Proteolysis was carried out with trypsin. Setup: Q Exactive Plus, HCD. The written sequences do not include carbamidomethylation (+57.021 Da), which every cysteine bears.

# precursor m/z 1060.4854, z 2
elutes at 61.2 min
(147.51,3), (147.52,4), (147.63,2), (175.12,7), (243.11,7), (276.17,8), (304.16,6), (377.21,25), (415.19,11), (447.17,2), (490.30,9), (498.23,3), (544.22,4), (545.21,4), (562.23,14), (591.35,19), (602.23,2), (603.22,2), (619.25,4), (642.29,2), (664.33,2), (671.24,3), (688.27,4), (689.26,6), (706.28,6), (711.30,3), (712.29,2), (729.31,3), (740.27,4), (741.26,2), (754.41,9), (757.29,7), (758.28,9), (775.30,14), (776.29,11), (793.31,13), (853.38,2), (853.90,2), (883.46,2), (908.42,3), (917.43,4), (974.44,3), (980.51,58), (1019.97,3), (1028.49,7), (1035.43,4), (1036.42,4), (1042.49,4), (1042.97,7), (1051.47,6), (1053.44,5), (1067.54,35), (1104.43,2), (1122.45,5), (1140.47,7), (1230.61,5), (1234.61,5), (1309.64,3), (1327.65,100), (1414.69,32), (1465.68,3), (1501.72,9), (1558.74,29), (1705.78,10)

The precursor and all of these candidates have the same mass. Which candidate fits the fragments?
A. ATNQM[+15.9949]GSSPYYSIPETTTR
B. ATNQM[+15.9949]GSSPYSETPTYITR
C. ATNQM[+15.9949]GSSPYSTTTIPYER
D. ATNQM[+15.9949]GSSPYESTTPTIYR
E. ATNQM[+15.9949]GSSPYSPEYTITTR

E

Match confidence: 99%
Fragment matches:
1327.65: y11
980.51: y8
1067.54: y9
1414.69: y12
1558.74: y14
377.21: y3
591.35: y5
775.30: b8-H2O
562.23: b5
793.31: b8
415.19: b4
776.29: b8-NH3
1705.78: y15
490.30: y4
1501.72: y13
754.41: y6
276.17: y2
243.11: internal NQ
175.12: y1
1028.49: p-CH4SO++
1140.47: b11
706.28: b7
1051.47: p-H2O++
689.26: b7-NH3
1230.61: y10
1053.44: b10
1122.45: b11-H2O
688.27: b7-H2O
545.21: b5-NH3
619.25: b6
544.22: b5-H2O
917.43: y16++
974.44: y17++
908.42: y16-H2O++
498.23: b5-CH4SO
1309.64: y11-H2O
729.31: b8-CH4SO
664.33: y11++
447.17: internal NQM[+15.9949]G
642.29: b7-CH4SO
602.23: b6-NH3
883.46: y7